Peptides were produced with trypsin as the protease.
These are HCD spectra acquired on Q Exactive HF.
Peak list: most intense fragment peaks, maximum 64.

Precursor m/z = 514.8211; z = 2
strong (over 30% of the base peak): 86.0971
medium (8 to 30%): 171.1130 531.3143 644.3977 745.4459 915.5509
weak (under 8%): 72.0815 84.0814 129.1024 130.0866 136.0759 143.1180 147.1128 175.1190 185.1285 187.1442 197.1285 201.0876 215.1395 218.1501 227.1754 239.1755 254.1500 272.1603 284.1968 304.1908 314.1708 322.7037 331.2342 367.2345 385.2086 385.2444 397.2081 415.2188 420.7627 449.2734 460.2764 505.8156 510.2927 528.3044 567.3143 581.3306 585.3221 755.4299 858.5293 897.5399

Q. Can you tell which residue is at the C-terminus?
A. K, that is, lysine.

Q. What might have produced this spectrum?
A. LGLTIAEIAK
Estimated confidence: very strong

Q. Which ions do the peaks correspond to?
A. {"Imm-L/I": 86.0971, "y7": 745.4459, "y6": 644.3977, "y5": 531.3143, "b2": 171.1130, "y9": 915.5509, "b4-H2O": 367.2345, "internal LT": 215.1395, "y3": 331.2342, "a2": 143.1180, "y2": 218.1501, "internal IAE": 314.1708, "internal LT-CO": 187.1442, "y1": 147.1128, "internal TIAE": 415.2188, "y8": 858.5293, "y4": 460.2764, "y9-H2O++": 449.2734, "b3": 284.1968, "b4": 385.2444, "internal GLT-H2O": 254.1500, "internal GLT": 272.1603, "y1-H2O": 129.1024, "y8-H2O++": 420.7627, "y1-NH3": 130.0866, "internal LT-H2O": 197.1285, "y9-H2O": 897.5399, "Imm-K-NH3": 84.0814, "internal AEIA": 385.2086, "internal IA": 185.1285, "prec-H2O++": 505.8156, "y6++": 322.7037, "internal AE": 201.0876}

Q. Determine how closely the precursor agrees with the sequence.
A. The calculated value is m/z 514.8211, and the resulting error is -0.1 ppm.

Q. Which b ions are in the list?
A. b2, b3 and b4.

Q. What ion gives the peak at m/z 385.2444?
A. The peak at m/z 385.2444 is assigned to b4, which represents the first 4 residues (LGLT), charge 1+.

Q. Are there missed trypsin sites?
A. No, none.